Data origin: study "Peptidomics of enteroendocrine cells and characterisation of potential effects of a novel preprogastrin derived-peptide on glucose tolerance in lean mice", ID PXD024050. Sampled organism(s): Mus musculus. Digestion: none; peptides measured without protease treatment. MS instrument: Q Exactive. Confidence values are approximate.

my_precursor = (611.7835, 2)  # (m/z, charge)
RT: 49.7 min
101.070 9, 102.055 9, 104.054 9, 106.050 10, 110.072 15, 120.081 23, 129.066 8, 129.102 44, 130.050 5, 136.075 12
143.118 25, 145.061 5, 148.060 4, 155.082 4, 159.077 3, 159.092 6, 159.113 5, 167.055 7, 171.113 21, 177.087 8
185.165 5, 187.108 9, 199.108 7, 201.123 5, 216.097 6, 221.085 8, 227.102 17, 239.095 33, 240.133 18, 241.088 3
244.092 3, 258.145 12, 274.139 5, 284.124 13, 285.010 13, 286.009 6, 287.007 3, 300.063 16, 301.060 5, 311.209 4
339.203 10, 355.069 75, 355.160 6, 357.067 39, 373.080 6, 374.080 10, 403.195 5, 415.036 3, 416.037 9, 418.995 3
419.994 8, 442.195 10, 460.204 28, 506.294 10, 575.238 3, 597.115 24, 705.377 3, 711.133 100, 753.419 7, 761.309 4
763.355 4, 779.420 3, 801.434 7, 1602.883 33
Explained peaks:
mz,ion
106.05,y1
177.09,y2
460.20,y5
575.24,y6
171.11,b2
258.15,b3
763.36,b8
159.08,y2-H2O
216.10,y3-H2O
442.20,y5-H2O
761.31,y8-H2O
240.13,b3-H2O
339.20,b4-H2O
143.12,a2
274.14,int. SVS
284.12,int. PEG
355.16,int. PEGA
102.06,imm(E)
120.08,imm(F)
Potential peptides:
#1 AVSVSFGDPEGAS [probable]
#2 AVSVSFGDPEGSA [unlikely]
Different peptides fit this precursor.
Monoisotopic mass: 1221.5513 Da
Bonds covered: 6 of 12
Organism: Mus musculus
Observed mass: 1221.552 Da